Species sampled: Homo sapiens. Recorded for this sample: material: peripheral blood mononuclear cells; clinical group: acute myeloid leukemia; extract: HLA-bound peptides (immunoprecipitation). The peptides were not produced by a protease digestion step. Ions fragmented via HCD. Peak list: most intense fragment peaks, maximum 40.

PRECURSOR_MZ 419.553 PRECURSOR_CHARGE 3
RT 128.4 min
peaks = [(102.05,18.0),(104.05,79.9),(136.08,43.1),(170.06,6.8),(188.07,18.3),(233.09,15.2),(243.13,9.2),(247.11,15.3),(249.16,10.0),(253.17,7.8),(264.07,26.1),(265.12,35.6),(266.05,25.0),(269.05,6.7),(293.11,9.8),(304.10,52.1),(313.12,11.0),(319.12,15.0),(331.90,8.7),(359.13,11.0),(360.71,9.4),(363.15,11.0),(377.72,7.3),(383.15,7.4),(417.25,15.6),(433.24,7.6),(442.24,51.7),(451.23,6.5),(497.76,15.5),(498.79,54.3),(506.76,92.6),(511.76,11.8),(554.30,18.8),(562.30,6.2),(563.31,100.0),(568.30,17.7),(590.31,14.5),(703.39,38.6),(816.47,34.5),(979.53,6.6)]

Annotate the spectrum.
mz,ion
417.25,y3 +REL
360.71,y5(2+) +RF
498.79,y7(2+) +YL
563.31,y8(2+) +E
243.13,y2-18
703.39,y5-17
816.47,y6-17
979.53,y7-17
554.30,y8-18(2+)
233.09,a2
265.12,internal EY-28
293.11,internal EY
562.30,internal EYLR
102.05,imm E
104.05,imm M
136.08,imm Y

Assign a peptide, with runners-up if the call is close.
{"MEYLRFREL": "very strong, 99%"}

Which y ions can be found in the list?
y3, y5, y7 and y8.

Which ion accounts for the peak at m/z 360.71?
The ion y5(2+) gives the peak at m/z 360.71; it corresponds to the last 5 residues (RFREL), charge 2+.

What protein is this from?
DNA-directed RNA polymerase II subunit RPB2 (POLR2B, P30876), residues 764 to 772.